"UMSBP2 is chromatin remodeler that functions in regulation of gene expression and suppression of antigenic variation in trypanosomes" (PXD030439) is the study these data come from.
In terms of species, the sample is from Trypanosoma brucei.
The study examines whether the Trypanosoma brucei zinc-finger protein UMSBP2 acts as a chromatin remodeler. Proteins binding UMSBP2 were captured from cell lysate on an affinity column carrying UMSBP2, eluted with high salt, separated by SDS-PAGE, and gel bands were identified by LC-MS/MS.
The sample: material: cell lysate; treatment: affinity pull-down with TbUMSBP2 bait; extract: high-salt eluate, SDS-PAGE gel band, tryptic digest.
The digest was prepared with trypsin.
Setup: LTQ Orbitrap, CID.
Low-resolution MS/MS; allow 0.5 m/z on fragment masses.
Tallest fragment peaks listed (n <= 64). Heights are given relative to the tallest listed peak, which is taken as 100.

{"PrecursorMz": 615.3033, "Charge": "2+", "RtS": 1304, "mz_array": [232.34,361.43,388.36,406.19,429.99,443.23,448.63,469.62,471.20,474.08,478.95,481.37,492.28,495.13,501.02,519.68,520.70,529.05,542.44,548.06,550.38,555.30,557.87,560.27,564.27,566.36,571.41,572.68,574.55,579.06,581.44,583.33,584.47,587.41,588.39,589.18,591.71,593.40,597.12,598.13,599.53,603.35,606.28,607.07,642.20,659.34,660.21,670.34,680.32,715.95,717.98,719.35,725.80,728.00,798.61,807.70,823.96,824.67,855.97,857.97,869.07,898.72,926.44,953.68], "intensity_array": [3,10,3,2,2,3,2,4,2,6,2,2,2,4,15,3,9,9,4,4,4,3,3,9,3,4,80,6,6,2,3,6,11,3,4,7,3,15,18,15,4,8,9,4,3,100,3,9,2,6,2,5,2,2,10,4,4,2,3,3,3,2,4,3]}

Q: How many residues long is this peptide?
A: 10 amino acid residues.

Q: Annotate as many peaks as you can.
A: 232.34 [y2+], 361.43 [y3+], 571.41 [y5+], 670.34 [y6+], 798.61 [y7+], 926.44 [y8+], 520.70 [y9++], 560.27 [b4+], 659.34 [b5+], 606.28 [prec-H2O++], 660.21 [b5+ M+1]

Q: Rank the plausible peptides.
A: [+42.0106]-M[+15.9949]NQQVPIEGR (secure)

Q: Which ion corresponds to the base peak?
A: m/z 659.34: b5+, the first 5 residues (MNQQV), charge 1+.

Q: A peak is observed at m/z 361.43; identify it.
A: The ion at m/z 361.43 is y3+, corresponding to the last 3 residues (EGR), charge 1+.

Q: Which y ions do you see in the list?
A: y2, y3, y5, y6, y7, y8 and y9.